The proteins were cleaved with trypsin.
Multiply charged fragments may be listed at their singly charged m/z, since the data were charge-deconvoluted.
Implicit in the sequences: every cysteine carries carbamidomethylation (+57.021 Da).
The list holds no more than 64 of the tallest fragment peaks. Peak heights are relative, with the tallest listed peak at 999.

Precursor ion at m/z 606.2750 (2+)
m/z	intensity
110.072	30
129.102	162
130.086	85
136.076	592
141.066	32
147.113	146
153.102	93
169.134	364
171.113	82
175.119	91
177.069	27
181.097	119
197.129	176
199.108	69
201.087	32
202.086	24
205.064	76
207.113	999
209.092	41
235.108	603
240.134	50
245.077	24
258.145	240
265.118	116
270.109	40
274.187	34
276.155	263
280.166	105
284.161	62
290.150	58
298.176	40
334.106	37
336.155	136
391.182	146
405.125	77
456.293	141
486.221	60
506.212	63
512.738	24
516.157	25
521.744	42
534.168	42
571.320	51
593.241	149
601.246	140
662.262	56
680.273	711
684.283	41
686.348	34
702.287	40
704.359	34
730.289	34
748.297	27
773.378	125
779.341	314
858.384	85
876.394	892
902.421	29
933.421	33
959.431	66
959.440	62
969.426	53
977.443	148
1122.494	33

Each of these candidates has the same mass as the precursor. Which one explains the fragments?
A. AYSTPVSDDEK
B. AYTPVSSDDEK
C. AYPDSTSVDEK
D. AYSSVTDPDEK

B

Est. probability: 0.99
Matched peaks: 147.113 [y1]; 276.155 [y2]; 391.182 [y3]; 506.212 [y4]; 593.241 [y5]; 680.273 [y6]; 779.341 [y7]; 876.394 [y8]; 977.443 [y9]; 235.108 [b2]; 336.155 [b3]; 129.102 [y1-18]; 130.086 [y1-17]; 258.145 [y2-18]; 662.262 [y6-18]; 858.384 [y8-18]; 959.431 [y9-18]; 1122.494 [y10-18]; 207.113 [a2]; 169.134 [internal PV-28]; 171.113 [internal TP-28]; 181.097 [internal TP-18]; 197.129 [internal PV]; 199.108 [internal TP]; 245.077 [internal DE]; 265.118 [internal YT]; 280.166 [internal TPV-18]; 284.161 [internal PVS]; 298.176 [internal TPV]; 405.125 [internal SSDD]; 486.221 [internal PVSSD]; 601.246 [internal PVSSDD]; 136.076 [imm Y]